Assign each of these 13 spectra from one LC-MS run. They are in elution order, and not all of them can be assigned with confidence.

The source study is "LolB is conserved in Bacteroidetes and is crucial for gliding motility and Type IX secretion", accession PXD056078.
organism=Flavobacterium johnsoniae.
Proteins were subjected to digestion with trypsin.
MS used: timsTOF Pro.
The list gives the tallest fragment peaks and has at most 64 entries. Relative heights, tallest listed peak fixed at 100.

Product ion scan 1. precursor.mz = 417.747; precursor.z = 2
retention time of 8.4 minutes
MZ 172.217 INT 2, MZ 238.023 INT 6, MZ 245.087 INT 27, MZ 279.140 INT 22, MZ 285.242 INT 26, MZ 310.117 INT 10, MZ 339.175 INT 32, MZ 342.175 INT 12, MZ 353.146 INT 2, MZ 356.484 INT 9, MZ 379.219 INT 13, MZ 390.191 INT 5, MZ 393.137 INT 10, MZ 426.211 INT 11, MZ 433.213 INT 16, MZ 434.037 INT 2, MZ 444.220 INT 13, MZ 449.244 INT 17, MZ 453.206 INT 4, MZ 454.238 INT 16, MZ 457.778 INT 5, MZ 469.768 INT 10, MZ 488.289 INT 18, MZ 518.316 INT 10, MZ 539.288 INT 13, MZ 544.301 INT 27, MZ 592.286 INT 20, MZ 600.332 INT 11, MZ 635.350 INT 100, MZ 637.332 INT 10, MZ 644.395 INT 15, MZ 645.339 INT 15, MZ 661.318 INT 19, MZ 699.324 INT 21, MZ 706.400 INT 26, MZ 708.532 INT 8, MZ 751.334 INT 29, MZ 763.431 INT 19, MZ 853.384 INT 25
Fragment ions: 342.175 internal NQV, 444.220 b4-17, 488.289 y4, 635.350 y5, 763.431 y6
Candidate: AKFNQVK
Chance of being right: 0.60

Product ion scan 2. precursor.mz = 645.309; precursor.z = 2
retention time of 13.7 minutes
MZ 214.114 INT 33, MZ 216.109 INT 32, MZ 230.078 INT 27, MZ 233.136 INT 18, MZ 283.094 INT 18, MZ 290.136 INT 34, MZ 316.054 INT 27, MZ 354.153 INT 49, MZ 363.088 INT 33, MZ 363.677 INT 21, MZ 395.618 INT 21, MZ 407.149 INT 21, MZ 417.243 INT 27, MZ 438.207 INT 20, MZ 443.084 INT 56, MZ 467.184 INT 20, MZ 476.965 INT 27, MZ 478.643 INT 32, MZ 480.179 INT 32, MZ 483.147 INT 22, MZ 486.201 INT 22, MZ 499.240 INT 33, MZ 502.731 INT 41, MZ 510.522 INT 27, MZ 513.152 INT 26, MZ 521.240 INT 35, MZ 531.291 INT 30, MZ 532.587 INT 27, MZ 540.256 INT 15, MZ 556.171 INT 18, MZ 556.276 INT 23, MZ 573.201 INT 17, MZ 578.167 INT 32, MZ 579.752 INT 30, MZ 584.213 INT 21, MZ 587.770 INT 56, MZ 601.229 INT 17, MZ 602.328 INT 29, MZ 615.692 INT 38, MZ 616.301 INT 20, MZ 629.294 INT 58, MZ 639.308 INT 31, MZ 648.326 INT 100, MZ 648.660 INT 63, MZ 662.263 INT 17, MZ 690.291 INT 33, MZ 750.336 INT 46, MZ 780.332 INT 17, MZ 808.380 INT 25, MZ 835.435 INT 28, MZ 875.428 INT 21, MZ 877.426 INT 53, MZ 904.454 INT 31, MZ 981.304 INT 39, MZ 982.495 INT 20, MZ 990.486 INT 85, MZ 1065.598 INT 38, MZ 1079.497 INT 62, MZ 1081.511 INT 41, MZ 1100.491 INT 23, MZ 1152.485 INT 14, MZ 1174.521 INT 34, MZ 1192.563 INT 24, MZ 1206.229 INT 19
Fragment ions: no ion series assigned
Candidate: unassigned

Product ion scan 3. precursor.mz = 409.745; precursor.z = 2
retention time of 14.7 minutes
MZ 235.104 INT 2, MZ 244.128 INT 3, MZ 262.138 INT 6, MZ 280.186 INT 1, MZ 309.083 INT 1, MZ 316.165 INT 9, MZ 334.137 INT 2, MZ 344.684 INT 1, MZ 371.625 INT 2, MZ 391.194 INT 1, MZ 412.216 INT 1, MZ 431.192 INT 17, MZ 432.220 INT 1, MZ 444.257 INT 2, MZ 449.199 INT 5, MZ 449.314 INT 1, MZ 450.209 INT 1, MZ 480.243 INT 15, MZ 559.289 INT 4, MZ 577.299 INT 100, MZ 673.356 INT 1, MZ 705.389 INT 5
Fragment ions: 244.128 y2-18, 262.138 y2, 316.165 internal PAF, 334.137 internal AFD, 344.684 y6-17(2+), 391.194 y3-18, 431.192 internal PAFD, 444.257 internal KPAF, 480.243 y4, 559.289 y5-18, 577.299 y5, 705.389 y6
Candidate: LKPAFDK
Chance of being right: 0.85

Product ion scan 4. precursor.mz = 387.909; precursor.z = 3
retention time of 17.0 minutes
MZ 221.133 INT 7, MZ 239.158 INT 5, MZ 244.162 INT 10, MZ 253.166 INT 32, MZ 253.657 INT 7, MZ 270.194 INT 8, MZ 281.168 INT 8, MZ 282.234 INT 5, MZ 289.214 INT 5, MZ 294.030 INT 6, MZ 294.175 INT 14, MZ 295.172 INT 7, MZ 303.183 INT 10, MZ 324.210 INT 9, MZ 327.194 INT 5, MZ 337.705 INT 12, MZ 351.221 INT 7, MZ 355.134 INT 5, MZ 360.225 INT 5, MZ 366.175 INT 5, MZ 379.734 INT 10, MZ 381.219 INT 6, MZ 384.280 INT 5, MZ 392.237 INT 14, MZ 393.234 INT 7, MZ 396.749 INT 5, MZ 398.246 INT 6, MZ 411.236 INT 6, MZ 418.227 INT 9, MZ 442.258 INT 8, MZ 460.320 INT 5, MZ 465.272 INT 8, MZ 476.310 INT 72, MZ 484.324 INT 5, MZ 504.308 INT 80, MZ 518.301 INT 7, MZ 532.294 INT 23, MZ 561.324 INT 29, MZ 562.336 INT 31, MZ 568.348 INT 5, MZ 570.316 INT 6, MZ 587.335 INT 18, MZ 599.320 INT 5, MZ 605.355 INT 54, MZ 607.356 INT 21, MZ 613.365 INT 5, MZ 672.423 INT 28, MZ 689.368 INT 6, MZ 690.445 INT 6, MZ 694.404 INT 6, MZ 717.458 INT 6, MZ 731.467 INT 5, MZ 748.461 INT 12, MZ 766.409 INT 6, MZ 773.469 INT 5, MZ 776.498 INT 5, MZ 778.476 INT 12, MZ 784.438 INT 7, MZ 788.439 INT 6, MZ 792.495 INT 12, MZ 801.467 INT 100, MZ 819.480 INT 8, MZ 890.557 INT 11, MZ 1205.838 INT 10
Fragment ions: 253.166 b2-17, 270.194 b2, 281.168 b4(2+), 337.705 b5(2+), 381.219 b3-17, 398.246 b3, 561.324 b4, 773.469 b6
Candidate: LRQYIVKNK
Chance of being right: 0.45
Not ruled out: LRPHTLTVPK [0.15]
More than one sequence is compatible with the scan.

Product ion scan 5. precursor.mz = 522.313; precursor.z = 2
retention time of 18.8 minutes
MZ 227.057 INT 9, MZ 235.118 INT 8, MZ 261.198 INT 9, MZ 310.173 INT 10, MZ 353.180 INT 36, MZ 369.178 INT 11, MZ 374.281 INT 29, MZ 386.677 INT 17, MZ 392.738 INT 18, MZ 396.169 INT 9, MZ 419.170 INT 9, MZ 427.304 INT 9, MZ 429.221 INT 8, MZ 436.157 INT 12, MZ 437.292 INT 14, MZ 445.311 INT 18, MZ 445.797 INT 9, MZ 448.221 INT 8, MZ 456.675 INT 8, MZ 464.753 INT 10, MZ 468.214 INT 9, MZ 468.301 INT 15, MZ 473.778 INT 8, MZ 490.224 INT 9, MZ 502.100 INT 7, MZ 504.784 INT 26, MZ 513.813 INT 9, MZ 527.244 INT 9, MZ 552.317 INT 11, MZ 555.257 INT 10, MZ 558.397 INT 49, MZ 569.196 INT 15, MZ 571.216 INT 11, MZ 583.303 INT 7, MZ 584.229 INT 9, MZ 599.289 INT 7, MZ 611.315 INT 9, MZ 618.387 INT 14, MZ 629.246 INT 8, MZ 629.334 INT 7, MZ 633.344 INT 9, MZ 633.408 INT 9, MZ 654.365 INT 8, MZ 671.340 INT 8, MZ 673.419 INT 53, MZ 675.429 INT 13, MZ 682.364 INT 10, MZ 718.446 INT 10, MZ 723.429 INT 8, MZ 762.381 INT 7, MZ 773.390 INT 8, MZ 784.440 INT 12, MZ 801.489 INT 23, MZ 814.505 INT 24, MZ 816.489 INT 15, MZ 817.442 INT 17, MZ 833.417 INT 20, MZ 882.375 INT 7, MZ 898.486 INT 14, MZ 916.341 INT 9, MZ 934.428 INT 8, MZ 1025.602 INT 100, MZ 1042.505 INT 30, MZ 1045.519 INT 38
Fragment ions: 353.180 b3-18, 374.281 y3, 392.738 y7-17(2+), 427.304 y4-18, 445.311 y4, 468.214 b4-18, 558.397 y5, 673.419 y6, 801.489 y7
Candidate: ELQDLAVKK
Chance of being right: 0.85

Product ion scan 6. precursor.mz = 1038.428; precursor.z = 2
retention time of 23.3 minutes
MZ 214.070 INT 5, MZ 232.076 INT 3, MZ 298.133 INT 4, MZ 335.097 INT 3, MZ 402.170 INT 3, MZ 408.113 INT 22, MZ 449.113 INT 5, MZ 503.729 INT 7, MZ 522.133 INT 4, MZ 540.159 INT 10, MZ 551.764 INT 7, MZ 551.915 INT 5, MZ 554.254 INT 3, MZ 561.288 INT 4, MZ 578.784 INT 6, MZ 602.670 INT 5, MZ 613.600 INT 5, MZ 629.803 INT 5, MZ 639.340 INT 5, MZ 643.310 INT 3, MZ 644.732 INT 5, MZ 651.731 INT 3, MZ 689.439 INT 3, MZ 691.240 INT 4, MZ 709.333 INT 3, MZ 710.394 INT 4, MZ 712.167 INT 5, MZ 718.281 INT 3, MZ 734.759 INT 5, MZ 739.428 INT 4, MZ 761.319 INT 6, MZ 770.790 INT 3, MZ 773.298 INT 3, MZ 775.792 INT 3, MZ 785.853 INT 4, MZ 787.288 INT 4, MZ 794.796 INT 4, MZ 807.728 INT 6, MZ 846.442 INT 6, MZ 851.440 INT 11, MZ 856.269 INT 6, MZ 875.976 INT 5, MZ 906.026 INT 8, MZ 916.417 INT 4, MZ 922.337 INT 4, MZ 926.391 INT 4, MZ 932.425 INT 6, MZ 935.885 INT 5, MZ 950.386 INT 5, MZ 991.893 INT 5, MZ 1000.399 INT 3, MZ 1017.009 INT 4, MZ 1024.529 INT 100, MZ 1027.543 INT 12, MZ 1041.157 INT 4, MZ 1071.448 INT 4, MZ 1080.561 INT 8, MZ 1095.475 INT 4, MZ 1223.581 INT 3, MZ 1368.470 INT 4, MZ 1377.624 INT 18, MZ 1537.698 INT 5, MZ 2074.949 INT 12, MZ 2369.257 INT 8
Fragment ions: no ion series assigned
Candidate: not identified

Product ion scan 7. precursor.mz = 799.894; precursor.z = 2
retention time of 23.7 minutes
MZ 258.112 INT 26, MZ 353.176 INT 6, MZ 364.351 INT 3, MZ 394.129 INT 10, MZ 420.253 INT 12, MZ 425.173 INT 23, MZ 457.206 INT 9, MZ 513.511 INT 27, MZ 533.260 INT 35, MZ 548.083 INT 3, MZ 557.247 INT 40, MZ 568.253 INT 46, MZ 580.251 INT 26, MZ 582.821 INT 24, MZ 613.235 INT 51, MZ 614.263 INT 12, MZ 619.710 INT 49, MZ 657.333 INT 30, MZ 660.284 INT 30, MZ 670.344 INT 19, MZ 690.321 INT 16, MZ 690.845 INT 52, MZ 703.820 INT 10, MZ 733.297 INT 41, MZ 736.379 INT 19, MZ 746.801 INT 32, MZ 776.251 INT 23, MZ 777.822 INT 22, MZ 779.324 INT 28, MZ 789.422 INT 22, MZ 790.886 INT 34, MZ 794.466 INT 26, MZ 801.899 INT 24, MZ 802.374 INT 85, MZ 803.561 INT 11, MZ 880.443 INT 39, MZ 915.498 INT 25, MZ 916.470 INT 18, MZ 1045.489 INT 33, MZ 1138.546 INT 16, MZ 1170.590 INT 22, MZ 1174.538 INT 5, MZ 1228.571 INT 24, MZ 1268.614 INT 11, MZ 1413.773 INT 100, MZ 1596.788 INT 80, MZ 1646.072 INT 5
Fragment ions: no ion series assigned
Candidate: none found

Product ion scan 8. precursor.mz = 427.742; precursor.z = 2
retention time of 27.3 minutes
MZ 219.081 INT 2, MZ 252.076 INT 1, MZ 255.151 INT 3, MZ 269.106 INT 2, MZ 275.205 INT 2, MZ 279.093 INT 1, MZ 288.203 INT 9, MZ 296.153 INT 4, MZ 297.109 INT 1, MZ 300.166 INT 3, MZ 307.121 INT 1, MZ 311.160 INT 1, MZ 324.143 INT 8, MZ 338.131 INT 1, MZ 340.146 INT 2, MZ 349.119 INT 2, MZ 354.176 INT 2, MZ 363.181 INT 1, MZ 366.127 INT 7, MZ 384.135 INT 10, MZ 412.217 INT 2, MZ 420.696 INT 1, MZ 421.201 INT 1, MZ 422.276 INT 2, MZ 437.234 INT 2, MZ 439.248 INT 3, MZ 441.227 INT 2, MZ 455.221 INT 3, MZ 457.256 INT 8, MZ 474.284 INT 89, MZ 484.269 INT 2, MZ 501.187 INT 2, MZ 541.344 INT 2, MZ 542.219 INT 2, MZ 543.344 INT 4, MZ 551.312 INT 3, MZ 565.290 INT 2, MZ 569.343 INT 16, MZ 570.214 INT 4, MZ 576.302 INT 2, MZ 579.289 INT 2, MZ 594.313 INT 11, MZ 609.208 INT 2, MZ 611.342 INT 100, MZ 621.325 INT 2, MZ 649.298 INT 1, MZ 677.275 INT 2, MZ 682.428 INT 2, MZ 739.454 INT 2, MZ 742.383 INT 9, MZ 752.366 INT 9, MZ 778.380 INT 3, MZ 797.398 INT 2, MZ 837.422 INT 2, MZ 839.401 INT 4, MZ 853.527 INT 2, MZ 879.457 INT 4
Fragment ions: 275.205 y2, 422.276 y3, 569.343 y4, 682.428 y5, 739.454 y6
Candidate: DGLFFKK
Chance of being right: 0.85

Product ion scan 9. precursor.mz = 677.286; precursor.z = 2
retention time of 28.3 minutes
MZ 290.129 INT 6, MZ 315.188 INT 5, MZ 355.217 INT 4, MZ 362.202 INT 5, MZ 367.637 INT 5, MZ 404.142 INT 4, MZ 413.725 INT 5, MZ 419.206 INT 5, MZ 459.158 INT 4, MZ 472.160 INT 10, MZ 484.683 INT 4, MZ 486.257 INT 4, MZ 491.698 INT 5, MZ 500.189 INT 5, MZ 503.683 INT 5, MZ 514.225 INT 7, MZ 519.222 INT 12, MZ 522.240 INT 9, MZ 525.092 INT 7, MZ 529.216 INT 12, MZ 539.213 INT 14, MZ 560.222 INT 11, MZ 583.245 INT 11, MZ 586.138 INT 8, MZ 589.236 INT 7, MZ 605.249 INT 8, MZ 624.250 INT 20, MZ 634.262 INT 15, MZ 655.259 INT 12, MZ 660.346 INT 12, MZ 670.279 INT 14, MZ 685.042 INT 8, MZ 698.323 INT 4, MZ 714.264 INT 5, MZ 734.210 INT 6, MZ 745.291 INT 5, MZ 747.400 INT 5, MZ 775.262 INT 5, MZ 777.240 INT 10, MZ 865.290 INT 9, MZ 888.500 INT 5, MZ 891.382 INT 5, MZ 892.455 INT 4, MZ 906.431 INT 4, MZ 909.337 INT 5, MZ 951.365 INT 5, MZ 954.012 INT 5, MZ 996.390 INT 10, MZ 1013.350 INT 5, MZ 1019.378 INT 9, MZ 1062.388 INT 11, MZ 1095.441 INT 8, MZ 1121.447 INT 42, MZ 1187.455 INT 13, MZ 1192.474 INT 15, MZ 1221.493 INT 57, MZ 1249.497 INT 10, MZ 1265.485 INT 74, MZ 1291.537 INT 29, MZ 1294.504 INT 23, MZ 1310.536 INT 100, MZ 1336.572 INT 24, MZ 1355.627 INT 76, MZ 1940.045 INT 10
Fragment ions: no ion series assigned
Candidate: no reliable match

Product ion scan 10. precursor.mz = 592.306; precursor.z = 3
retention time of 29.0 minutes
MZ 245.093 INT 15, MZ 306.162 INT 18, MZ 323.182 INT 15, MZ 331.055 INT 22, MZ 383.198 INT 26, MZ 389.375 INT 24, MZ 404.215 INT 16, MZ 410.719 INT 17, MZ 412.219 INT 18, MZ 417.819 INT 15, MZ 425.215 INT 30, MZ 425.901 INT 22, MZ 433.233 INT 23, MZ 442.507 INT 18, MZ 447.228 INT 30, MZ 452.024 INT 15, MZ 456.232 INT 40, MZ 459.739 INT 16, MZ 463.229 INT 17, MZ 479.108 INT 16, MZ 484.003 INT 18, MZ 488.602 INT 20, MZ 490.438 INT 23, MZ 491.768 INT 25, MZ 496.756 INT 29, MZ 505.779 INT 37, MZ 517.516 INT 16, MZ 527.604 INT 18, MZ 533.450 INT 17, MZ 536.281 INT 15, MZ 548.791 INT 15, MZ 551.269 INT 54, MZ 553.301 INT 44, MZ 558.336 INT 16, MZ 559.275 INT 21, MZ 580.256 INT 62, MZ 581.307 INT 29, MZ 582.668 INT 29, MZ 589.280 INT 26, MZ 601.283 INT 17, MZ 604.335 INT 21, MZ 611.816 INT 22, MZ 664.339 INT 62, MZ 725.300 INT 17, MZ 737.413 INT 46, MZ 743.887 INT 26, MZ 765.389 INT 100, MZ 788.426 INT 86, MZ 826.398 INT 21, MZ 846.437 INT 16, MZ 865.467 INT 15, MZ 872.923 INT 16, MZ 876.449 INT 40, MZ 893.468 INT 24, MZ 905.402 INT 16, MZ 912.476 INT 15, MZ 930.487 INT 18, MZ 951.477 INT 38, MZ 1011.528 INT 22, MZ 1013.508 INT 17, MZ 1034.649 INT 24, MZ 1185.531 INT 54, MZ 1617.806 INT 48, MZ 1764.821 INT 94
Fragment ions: 383.198 y6(2+), 447.228 b9-18(2+), 456.232 b9(2+), 496.756 b10-18(2+), 581.307 b5, 664.339 y5, 765.389 y6, 846.437 y7-18
Candidate: SKHIDGVSSVTINDFR
Chance of being right: 0.80

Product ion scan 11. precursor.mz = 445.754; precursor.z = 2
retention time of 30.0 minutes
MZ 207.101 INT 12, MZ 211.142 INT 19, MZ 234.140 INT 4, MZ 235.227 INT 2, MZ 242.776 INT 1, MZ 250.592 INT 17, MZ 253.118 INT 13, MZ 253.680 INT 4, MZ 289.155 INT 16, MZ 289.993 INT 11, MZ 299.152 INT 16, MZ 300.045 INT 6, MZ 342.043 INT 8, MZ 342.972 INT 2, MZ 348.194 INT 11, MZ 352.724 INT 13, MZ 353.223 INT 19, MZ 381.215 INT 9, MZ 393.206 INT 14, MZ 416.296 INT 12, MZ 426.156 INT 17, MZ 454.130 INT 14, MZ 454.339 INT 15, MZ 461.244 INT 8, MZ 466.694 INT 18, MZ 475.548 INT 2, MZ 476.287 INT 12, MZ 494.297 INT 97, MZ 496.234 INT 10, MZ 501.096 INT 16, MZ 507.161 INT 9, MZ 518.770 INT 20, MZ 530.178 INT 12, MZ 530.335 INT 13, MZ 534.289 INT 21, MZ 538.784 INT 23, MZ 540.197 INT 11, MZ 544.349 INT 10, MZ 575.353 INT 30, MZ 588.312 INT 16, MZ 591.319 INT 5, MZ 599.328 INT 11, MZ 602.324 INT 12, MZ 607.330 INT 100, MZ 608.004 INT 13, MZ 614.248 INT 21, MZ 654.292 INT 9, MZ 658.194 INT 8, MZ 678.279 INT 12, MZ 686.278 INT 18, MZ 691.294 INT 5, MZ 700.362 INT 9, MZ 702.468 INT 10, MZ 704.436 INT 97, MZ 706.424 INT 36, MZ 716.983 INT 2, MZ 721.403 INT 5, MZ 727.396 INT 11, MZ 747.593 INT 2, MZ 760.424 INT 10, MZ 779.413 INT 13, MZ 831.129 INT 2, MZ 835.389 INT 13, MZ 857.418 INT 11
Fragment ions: 348.194 internal IFS, 352.724 y6(2+), 381.215 y3, 476.287 y4-18, 494.297 y4, 704.436 y6
Candidate: GEPIIFSK
Chance of being right: 0.30

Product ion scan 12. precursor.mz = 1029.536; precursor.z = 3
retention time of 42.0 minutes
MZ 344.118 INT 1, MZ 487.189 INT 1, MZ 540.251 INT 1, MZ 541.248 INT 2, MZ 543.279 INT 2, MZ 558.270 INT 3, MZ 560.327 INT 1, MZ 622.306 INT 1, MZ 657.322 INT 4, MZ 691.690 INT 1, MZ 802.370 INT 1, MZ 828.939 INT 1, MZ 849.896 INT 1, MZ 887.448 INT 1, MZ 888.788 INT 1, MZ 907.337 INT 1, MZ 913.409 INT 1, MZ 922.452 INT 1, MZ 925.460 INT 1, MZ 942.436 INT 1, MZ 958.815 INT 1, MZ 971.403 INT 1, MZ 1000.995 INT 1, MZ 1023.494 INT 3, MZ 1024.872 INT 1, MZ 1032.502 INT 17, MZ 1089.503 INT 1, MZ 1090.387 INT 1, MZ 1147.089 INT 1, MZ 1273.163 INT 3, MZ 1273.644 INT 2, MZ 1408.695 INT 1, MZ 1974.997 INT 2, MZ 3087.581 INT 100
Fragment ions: no ion series assigned
Candidate: no peptide assigned

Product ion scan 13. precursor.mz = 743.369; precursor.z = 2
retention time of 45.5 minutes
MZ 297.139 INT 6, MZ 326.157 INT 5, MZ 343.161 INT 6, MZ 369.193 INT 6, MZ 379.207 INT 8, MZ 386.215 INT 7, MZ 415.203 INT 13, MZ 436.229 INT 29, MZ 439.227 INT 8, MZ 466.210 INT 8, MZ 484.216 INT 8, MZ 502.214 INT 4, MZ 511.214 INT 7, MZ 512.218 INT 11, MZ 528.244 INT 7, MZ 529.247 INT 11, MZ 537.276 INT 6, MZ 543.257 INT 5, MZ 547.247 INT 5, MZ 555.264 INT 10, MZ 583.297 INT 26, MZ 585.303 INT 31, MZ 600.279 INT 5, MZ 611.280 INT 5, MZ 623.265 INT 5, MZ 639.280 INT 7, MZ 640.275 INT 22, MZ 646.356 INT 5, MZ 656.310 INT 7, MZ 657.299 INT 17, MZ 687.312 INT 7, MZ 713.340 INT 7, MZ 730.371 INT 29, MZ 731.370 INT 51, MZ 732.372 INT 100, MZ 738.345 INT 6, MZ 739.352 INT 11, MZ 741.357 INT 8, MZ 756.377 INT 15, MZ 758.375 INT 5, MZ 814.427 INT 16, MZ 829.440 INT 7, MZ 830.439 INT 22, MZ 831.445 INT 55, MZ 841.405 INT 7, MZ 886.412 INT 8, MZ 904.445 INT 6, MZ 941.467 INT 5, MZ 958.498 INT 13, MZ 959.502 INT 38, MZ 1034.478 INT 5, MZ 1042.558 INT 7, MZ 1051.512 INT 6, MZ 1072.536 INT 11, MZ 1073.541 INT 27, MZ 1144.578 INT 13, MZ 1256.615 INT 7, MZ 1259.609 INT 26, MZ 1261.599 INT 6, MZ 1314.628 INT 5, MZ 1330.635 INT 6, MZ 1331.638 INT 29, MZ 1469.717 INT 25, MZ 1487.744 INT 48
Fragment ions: no ion series assigned
Candidate: none found
A peptide near this m/z would explain some peaks: GVADANQVFFGFGR, charge 2, m/z 742.87; its peaks: 343.161 b4, 379.207 y3, 436.229 y4, 528.244 b6, 583.297 y5, 730.371 y6, 829.440 y7